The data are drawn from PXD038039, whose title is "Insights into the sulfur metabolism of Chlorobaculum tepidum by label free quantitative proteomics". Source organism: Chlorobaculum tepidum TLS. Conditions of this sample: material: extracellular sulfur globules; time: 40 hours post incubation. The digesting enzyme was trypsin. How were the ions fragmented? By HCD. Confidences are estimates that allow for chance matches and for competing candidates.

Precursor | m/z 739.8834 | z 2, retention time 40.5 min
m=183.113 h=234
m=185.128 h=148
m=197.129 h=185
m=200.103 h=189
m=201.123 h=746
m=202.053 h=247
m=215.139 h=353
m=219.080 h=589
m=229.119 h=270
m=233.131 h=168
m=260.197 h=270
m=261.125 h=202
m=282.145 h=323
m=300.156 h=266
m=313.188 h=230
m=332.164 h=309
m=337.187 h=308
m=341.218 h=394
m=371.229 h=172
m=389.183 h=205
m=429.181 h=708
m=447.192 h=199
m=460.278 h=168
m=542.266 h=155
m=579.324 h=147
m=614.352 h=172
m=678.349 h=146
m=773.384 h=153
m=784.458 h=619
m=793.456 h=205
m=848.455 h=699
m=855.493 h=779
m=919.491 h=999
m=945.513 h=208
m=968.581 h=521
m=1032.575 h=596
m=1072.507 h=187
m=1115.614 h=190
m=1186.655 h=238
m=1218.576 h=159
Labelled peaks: 919.491 y9, 855.493 y9-CH4SO, 201.123 a2, 429.181 b4-H2O, 848.455 y8, 784.458 y8-CH4SO, 1032.575 y10, 219.080 int AM[Oxidation], 968.581 y10-CH4SO, 282.145 b3-H2O, 332.164 int AM[Oxidation]L, 229.119 b2, 260.197 y2, 300.156 b3, 1186.655 y12-CH4SO, 389.183 int M[Oxidation]LAG, 261.125 int M[Oxidation]L, 447.192 b4, 1115.614 y11-CH4SO, 1072.507 b11-H2O, 371.229 y3-H2O, 614.352 y6-CH4SO, 233.131 int M[Oxidation]L-CO, 460.278 y4, 542.266 b5-H2O, 185.128 int LA, 678.349 y6
Interpretation: EVAM[Oxidation]LAGLM[Oxidation]AAELK
Confidence: very strong, 99%
Formula: C63H111N15O21S2
Calculated monoisotopic mass: 1477.7520 Da
Precursor mass error: +0.1 ppm
Explained intensity: 77%
Protein: Ribonuclease Y (rny, Q8KEF5)
Protein's organism: Chlorobaculum tepidum
Residues whose order the peaks leave open: E1-V2, G7-L8, M9-A10, A11-E12, L13-K14